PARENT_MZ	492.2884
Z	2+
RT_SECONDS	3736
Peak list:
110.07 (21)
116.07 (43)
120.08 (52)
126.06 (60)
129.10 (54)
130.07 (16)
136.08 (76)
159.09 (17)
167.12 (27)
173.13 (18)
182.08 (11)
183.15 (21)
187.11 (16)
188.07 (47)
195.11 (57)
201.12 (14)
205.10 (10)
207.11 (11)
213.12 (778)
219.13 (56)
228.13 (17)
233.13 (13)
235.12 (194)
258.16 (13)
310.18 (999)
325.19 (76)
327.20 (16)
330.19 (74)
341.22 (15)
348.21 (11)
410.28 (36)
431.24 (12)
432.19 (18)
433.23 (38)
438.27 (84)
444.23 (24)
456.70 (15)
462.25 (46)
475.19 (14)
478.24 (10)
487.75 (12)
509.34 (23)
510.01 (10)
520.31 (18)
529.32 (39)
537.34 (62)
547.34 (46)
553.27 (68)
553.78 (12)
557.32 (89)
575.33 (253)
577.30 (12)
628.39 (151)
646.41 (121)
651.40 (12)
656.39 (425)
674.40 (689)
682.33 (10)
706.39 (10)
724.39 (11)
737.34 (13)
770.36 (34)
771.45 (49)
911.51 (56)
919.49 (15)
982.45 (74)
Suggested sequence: HPLNIVPPP (99%)
Elemental formula: C47H74N12O11
Precursor mass error: +2.3 ppm
Intensity explained: 77%
Bond coverage: 7 of 8
Protein match: Protein mono-ADP-ribosyltransferase PARP9 (PARP9, Q8IXQ6)
Order taken from the database: H1-P2
Ion assignments: y3 at 310.18, y2 at 213.12, b6 at 674.40, b6-H2O at 656.39, b5 at 575.33, b2 at 235.12, a6 at 646.41, b5-H2O at 557.32, int. PLNI at 438.27, int. PLN at 325.19, b3-H2O at 330.19, int. PLNIV at 537.34, y2-H2O at 195.11, b7 at 771.45, a5 at 547.34, b4 at 462.25, y1 at 116.07, b4-H2O at 444.23, imm. H at 110.07, int. LN at 228.13, int. NIV at 327.20, int. LNI at 341.22, b3 at 348.21

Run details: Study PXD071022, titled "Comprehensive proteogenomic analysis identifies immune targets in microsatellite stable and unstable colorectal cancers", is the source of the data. Species of origin: Homo sapiens. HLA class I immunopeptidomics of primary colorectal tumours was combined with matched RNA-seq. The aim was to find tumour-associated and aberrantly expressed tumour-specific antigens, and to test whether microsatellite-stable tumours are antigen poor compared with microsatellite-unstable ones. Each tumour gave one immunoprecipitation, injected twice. The sample: material: primary tumor tissue (colon); clinical group: colorectal adenocarcinoma; extract: HLA class I peptides (W6/32 immunoprecipitation). Which protease was used? None; the peptides were measured undigested. Analysis was carried out on Orbitrap Ascend.